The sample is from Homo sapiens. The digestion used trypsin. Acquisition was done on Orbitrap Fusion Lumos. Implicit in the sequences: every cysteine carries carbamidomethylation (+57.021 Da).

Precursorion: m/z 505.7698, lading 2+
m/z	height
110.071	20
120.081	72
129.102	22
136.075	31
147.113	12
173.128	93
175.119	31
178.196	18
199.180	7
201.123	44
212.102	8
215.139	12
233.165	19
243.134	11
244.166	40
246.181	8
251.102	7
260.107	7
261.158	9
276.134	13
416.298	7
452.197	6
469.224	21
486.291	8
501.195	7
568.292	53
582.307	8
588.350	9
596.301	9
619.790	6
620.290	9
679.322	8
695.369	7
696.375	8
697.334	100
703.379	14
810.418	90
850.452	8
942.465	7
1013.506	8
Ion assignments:
mz,ion
175.119,y1
469.224,y3
568.292,y4
697.334,y5
810.418,y6
201.123,b2
452.197,y3-NH3
276.134,y4-NH3(2+)
679.322,y5-H2O
173.128,a2
215.139,int IE-CO
243.134,int IE
136.075,imm Y
Possible sequences: {"SLIEVYMR": 0.99}
PTMs: none | Monoisotopic mass: 1009.5267 Da | Precursor mass error: -1.6 ppm | Explained intensity: 59% | Cleavages seen: 5 of 7 | Organism: Homo sapiens | Order not shown by the fragments: S1-L2, Y6-M7